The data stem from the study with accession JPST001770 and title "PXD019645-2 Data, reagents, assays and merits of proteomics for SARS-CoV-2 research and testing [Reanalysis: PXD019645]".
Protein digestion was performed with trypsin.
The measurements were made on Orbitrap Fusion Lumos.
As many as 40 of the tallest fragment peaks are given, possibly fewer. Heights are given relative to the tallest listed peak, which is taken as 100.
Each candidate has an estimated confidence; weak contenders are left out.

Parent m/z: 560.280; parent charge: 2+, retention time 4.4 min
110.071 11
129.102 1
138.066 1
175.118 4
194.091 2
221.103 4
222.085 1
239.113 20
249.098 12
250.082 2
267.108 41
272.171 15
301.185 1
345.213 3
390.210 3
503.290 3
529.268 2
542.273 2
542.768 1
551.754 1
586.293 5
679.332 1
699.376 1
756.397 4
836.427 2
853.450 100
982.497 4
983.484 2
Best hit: HEPGLGGPAER (99%)
Modified residues: none; Chemical formula: C47H74N16O16; Calculated monoisotopic mass: 1118.5469 Da; Cleavages seen: 7 of 10; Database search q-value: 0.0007; Order not fixed by the main ion series: G7-E10
Interpreted peaks: 853.450 is y9; 267.108 is b2; 239.113 is a2; 249.098 is b2-H2O; 110.071 is imm H; 586.293 is y6; 982.497 is y10; 175.118 is y1; 756.397 is y8; 529.268 is y5; 836.427 is y9-NH3; 699.376 is y7